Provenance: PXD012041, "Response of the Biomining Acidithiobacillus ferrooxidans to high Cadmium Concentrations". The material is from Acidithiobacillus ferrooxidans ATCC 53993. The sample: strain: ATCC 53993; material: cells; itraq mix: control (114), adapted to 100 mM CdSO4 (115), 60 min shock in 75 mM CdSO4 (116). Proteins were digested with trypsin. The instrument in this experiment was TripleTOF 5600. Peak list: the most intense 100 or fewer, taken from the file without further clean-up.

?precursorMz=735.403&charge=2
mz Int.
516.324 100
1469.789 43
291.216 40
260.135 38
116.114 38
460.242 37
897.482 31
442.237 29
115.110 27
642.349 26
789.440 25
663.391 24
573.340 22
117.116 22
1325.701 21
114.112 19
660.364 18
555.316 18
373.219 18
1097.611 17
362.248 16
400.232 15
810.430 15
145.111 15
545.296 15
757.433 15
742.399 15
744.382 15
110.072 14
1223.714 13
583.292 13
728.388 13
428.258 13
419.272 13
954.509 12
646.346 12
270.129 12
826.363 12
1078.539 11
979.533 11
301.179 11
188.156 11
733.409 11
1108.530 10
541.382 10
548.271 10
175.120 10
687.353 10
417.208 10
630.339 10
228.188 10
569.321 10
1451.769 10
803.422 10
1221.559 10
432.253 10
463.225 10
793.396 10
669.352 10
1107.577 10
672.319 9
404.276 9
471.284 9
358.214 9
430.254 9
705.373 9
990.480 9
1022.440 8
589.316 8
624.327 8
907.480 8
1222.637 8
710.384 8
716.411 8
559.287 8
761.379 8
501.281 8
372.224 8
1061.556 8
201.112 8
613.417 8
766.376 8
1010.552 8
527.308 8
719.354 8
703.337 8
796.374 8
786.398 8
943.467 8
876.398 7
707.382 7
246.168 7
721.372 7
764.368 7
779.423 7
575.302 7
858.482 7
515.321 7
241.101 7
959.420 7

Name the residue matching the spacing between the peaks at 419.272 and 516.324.
The difference is 97.052, which corresponds to proline (P), residue mass 97.053.

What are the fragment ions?
291.216 [y(1)], 362.248 [y(2)], 419.272 [y(3)], 516.324 [y(4)], 663.391 [y(5)], 897.482 [y(7)], 1097.611 [y(9)], 260.135 [b(1)], 373.219 [b(2)], 460.242 [b(3)], 573.340 [b(4)], 660.364 [b(5)], 954.509 [b(7)], 442.237 [b(3)-H2O], 555.316 [b(4)-H2O], 642.349 [b(5)-H2O], 789.440 [b(6)-H2O], 432.253 [a(3)], 145.111 [cleaved tag], 114.112 [tag reporter], 115.110 [tag reporter], 116.114 [tag reporter], 117.116 [tag reporter]

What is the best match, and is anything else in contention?
(+144.10)-DISLSFFPGAK(+144.10)
Confidence in the match: 99%

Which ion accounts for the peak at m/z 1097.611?
The annotation at m/z 1097.611 is y(9), which stands for the last 9 residues (SLSFFPGAK), charge 1+.